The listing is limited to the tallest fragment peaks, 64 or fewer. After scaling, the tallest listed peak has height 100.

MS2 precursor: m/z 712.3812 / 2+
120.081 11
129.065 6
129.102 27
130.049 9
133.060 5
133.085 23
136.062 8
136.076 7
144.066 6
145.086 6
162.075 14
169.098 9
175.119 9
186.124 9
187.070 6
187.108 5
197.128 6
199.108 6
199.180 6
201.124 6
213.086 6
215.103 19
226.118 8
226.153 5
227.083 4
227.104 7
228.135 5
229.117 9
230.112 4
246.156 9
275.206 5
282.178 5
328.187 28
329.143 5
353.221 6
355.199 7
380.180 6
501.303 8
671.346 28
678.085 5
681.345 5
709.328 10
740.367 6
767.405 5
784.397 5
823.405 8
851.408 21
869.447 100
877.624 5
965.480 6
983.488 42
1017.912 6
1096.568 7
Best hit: VDLLNPTPQAEAR
Probability correct: 99%
Elemental formula: C61H102N18O21 | Monoisotopic mass: 1422.7467 Da | Mass error: +0.8 ppm | Share of listed intensity explained: 50% | Cleavage: one end was not made by the enzyme | Residues whose order the peaks leave open: V1-D2, P6-T7, P8-E11
Explained peaks:
120.081 11 ?
129.065 6 ?
129.102 27 ?
130.049 9 ?
133.060 5 ?
133.085 23 ?
136.062 8 ?
136.076 7 ?
144.066 6 ?
145.086 6 ?
162.075 14 ?
169.098 9 ?
175.119 9 y(1)
186.124 9 ?
187.070 6 ?
187.108 5 a(2)
197.128 6 ?
199.108 6 internal PT
199.180 6 ?
201.124 6 internal DL-CO
213.086 6 ?
215.103 19 b(2)
226.118 8 internal PQ
226.153 5 ?
227.083 4 ?
227.104 7 ?
228.135 5 internal LN
229.117 9 internal DL
230.112 4 ?
246.156 9 y(2)
275.206 5 ?
282.178 5 ?
328.187 28 b(3)
329.143 5 internal QAE
353.221 6 ?
355.199 7 ?
380.180 6 ?
501.303 8 ?
671.346 28 y(6)
678.085 5 ?
681.345 5 ?
709.328 10 ?
740.367 6 ?
767.405 5 ?
784.397 5 ?
823.405 8 ?
851.408 21 ?
869.447 100 y(8)
877.624 5 ?
965.480 6 y(9)-H2O
983.488 42 y(9)
1017.912 6 ?
1096.568 7 y(10)

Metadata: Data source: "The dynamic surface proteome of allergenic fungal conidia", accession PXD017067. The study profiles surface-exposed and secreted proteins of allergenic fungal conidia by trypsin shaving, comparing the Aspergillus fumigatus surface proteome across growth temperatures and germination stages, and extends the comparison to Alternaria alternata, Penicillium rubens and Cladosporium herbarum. Live conidia washed in ammonium bicarbonate, shaved with trypsin for 5 min, filtered and dried; secreted proteins purified by C4 SPE and digested. Nano-RSLC C18 reversed-phase, Q Exactive Plus/HF, positive mode, Top10 DDA with HCD. Sample details: strain: CEA10; material: resting conidia. For digestion, trypsin was used.